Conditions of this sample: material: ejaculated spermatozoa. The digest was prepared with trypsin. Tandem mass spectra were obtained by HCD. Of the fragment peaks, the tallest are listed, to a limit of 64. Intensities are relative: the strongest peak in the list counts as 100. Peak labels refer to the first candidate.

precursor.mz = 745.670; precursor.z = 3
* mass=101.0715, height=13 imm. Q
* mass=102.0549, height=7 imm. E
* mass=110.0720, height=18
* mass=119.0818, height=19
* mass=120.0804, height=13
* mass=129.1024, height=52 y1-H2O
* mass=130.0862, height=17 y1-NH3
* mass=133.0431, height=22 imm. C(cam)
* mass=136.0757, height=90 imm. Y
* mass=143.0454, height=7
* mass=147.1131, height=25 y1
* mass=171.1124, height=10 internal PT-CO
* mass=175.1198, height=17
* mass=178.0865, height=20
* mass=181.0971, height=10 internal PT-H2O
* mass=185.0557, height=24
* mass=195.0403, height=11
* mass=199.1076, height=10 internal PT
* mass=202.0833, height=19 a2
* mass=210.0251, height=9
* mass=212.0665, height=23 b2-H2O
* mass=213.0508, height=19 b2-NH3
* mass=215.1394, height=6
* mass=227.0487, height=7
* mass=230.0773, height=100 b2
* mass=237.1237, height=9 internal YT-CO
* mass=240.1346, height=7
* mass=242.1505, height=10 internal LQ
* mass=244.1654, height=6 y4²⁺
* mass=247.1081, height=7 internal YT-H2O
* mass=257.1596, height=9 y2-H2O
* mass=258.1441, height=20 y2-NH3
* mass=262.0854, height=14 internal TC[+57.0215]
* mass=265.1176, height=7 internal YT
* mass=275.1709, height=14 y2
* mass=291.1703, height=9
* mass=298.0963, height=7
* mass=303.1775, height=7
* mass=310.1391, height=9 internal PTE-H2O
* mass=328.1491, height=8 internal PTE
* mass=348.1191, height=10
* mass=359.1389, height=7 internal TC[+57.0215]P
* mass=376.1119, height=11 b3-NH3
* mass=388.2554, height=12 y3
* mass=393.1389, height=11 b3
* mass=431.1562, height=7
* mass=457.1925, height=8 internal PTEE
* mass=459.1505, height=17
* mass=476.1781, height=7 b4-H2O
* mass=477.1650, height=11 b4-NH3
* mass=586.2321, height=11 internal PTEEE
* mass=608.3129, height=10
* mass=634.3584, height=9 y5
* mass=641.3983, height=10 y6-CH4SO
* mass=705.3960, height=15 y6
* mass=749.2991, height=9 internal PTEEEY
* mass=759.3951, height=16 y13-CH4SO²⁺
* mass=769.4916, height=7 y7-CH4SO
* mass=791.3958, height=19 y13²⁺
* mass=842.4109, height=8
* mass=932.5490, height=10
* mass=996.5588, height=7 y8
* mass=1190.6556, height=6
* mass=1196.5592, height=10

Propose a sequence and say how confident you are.
DNYTC[+57.0215]PTEEEYKAM[+15.9949]VLQK 99%

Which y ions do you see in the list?
y1, y2, y3, y4, y5, y6, y8 and y13.